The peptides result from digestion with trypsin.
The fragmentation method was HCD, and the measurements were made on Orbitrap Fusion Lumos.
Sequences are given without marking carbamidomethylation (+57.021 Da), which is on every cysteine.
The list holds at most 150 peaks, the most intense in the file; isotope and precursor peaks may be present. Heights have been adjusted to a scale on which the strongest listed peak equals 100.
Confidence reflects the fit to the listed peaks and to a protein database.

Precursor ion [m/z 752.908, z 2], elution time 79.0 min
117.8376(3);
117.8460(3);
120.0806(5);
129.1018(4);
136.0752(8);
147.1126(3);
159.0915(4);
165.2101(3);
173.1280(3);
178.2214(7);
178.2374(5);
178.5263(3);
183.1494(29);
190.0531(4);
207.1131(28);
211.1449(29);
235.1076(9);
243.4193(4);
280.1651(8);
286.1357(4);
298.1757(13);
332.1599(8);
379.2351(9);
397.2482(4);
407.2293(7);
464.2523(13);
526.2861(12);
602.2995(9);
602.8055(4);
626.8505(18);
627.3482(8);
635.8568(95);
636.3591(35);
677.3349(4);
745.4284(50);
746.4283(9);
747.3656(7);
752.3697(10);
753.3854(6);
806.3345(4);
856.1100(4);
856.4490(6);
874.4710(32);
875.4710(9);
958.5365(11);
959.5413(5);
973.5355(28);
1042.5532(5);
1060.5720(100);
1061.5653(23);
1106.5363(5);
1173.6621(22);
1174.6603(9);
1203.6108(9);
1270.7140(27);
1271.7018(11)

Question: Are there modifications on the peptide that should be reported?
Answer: Negative.

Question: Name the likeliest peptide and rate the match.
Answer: SFPLSVEPALGPYK - near certain, 99%

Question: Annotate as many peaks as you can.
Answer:
mz,ion
1060.5720,y10
635.8568,y12++
745.4284,y7
636.3591,y12++ iso1
874.4710,y8
183.1494,int PL-CO
211.1449,int PL
207.1131,a2
973.5355,y9
1270.7140,y12
1173.6621,y11
626.8505,y12-H2O++
298.1757,int PLS
464.2523,y4
526.2861,int PLSVE
235.1076,b2
1174.6603,y11 iso1
875.4710,y8 iso1
746.4283,y7 iso1
136.0752,immonium Y
627.3482,y12-H2O++ iso1
280.1651,int PLS-H2O
332.1599,b3
407.2293,y3
856.4490,y8-H2O
120.0806,immonium F
1042.5532,y10-H2O
397.2482,int PLSV
129.1018,y1-H2O
147.1126,y1

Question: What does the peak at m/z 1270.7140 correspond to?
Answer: The ion y12 gives the peak at m/z 1270.7140; it corresponds to the last 12 residues (PLSVEPALGPYK), charge 1+.

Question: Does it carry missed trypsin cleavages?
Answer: It has none.

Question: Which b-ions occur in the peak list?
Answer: b2 and b3.